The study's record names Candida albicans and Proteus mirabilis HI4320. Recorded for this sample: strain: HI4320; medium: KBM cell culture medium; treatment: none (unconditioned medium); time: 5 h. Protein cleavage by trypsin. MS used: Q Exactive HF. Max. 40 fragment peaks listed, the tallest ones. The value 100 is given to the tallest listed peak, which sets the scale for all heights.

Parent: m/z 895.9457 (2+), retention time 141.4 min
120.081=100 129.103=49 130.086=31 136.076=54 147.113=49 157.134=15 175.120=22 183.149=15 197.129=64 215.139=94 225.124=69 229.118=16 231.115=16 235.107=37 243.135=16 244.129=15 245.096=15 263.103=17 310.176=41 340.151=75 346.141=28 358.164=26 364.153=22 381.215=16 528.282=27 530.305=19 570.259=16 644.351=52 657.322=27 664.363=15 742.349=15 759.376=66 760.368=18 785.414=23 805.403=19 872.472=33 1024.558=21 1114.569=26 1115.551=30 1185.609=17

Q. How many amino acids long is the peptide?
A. 15 residues long.

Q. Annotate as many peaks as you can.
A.
y1 147.113
y2 310.176
y3 381.215
y4 528.282
y5 657.322
y6 785.414
y9 1114.569
y10 1185.609
b2 243.135
b3 358.164
y1-H2O 129.103
y1-NH3 130.086
b2-H2O 225.124
b3-H2O 340.151
a2 215.139
internal-LD 229.118
internal-AY 235.107
internal-DK 244.129
internal-DF 263.103
internal-DFT-H2O 346.141
internal-DFT 364.153
imm F 120.081
imm Y 136.076

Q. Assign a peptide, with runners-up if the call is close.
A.
* ELDFTATLDKEFAYK - 99%

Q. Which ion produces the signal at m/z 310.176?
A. Peak m/z 310.176 -> y2: the last 2 residues (YK), charge 1+.

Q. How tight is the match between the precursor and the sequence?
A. Calculated m/z 895.9460 implies an error of -0.3 ppm.